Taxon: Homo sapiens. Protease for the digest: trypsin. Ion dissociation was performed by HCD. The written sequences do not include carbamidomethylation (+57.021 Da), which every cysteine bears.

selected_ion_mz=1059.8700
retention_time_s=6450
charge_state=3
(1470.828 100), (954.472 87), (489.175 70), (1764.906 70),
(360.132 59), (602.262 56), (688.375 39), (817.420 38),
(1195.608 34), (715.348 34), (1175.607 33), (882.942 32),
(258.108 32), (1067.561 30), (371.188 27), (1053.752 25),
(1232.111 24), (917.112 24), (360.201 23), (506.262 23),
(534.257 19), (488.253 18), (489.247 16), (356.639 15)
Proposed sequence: CAQELLLANNWVGAQEALQLHESLQGQR selected as M+1 (prob. 70%); CAQELLLANN[Deamidated]WVGAQEALQLHESLQGQR (prob. 10%); CAQELLLAN[Deamidated]NWVGAQEALQLHESLQGQR (prob. 10%)
Species: Homo sapiens
Interpreted peaks (top candidate): y3 360.201; y4 488.253; y6 688.375; y7 817.420; y8 954.472; y9 1067.561; y10 1195.608; y16 1764.906; y16^2 882.942; b3 360.132; b4 489.175; b5 602.262; b6 715.348; int(QE) 258.108